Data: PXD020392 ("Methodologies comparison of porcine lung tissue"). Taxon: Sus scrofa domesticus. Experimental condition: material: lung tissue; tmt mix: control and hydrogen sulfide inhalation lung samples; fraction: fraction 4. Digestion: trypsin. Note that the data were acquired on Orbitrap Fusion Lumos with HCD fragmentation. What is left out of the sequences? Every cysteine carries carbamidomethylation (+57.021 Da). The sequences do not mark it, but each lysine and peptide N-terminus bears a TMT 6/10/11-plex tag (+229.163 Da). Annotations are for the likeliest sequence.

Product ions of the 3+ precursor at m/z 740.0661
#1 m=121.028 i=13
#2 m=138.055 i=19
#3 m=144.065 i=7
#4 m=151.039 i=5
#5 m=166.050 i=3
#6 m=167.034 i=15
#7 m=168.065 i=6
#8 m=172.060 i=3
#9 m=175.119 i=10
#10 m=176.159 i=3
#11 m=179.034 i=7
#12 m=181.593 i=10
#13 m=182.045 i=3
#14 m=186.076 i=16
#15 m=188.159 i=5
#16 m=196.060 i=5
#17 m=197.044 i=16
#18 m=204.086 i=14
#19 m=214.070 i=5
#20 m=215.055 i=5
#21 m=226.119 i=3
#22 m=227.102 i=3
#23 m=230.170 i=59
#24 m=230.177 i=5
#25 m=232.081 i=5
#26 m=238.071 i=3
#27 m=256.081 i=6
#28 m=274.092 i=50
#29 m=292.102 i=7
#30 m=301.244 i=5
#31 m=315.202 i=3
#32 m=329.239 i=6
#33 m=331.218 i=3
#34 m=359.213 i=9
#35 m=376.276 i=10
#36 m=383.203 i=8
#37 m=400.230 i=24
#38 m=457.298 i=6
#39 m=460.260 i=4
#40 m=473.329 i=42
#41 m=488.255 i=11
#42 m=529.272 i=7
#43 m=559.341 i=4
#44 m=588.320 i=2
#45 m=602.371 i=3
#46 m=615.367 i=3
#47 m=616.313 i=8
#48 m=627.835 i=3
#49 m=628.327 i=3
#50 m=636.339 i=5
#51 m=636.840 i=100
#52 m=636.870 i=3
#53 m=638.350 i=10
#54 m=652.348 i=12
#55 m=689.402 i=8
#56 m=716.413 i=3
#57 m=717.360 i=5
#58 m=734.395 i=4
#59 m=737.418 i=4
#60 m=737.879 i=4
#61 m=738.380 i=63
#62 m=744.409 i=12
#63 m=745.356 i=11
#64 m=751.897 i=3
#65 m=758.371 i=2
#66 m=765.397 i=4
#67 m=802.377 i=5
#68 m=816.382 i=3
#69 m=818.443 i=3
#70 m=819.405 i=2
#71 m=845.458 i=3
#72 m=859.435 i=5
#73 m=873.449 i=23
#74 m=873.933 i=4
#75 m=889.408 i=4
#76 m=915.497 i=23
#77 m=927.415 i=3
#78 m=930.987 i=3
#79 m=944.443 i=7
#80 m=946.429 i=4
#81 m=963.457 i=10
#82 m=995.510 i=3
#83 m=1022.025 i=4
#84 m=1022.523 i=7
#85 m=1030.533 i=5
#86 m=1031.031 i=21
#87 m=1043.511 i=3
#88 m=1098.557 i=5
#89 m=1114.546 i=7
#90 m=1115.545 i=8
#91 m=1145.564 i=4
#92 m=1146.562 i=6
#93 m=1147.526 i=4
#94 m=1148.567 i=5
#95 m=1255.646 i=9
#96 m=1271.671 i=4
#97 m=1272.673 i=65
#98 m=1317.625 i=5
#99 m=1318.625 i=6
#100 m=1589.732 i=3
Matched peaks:
- 230.170: cleaved tag
- 331.218: a1
- 359.213: b1
- 376.276: y1
- 460.260: a2
- 473.329: y2
- 488.255: b2
- 588.320: a3
- 602.371: y3
- 616.313: b3
- 652.348: b8++
- 689.402: y4
- 717.360: a4
- 734.395: precursor-NH3+++
- 737.418: y10++
- 745.356: b4
- 765.397: b10++
- 802.377: b5
- 818.443: y5
- 889.408: b6
- 915.497: y6
- 946.429: b7
First choice: EEQEGSGKPESEPK
Confidence: firm
Chemical formula: C86[13C]12H159N20[15N]3O34
Intensity explained: 24%
Bonds covered: 13 of 13
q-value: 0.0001
Observed mass: 2217.176 Da
Order not shown by the fragments: none